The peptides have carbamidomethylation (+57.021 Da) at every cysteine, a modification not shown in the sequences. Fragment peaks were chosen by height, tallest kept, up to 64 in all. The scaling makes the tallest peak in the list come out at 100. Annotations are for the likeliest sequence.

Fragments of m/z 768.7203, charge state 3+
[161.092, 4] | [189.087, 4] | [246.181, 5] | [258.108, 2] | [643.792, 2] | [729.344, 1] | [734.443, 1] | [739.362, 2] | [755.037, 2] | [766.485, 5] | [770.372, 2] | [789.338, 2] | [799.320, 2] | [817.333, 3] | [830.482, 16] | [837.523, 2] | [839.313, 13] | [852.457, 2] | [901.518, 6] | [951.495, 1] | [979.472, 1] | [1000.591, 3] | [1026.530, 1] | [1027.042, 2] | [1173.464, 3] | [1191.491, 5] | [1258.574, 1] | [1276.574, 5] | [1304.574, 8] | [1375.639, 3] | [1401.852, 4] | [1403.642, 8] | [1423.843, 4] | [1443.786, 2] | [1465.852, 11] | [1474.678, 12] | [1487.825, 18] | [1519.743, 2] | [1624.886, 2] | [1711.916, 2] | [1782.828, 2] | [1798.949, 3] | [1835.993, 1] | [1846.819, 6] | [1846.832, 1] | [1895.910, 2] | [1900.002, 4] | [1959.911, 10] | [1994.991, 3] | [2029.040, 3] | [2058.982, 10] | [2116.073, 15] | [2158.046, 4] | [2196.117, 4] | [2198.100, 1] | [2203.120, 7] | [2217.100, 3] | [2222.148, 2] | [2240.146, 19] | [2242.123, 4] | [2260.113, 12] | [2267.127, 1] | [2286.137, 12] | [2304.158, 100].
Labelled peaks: -
Leading candidate: no peptide assigned
Neutral mass: 2303.139 Da

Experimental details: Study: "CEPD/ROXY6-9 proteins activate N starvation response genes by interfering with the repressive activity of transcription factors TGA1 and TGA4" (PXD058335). Source organism: Arabidopsis thaliana. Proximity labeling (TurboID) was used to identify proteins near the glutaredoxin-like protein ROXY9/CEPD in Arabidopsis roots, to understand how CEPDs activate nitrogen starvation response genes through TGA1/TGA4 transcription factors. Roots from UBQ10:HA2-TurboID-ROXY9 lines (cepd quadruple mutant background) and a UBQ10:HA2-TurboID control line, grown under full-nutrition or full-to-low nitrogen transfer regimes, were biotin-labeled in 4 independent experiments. Experimental condition: strain: Col-0; material: root; treatment: biotin 150 µM, 1 h; extract: streptavidin pull-down of biotinylated proteins. Peptides were generated by digestion with trypsin. Instrument | Q Exactive HF. Where isotope peaks gave a fragment's charge, it was converted to its singly charged m/z.